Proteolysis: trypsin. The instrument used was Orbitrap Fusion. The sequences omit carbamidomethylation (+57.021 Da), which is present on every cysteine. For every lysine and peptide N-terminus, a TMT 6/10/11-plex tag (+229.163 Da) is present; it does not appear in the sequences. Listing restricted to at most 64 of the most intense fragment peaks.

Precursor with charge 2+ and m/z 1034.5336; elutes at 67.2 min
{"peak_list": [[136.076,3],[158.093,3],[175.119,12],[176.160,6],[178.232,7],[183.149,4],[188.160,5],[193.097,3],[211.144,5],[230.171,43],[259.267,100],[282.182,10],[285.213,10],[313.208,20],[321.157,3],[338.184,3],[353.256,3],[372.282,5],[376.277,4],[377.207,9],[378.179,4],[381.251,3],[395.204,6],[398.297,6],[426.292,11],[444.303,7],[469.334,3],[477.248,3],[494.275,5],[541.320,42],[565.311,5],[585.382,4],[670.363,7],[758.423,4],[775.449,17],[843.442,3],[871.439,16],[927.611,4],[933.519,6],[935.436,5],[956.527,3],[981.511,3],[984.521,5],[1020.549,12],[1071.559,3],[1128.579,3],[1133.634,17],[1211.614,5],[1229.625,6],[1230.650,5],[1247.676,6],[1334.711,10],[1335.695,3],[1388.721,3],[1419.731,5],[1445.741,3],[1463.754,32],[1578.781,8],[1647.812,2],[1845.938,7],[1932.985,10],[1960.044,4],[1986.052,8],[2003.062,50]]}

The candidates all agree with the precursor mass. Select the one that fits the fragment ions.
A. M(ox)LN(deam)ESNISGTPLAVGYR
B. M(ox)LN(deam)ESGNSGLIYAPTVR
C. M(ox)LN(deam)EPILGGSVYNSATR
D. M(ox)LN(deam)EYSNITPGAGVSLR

A, namely M(ox)LN(deam)ESNISGTPLAVGYR.

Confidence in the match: 99%
Fragment assignments:
136.08 → imm Y
158.09 → y1-NH3
175.12 → y1
230.17 → whole tag
282.18 → int PLA
321.16 → y2-NH3
338.18 → y2
377.21 → b1
378.18 → y3-NH3
381.25 → int PLAV
395.20 → y3
426.29 → b2-CH4SO
477.25 → y4-NH3
494.28 → y4
541.32 → b3-CH4SO
565.31 → y5
670.36 → b4-CH4SO
758.42 → y7-NH3
775.45 → y7
871.44 → b6-CH4SO
933.52 → y9
935.44 → b6
984.52 → b7-CH4SO
1020.55 → y10
1071.56 → b8-CH4SO
1128.58 → b9-CH4SO
1133.63 → y11
1229.63 → b10-CH4SO
1230.65 → y12-NH3
1247.68 → y12
1334.71 → y13
1445.74 → y14-H2O
1463.75 → y14
1578.78 → y15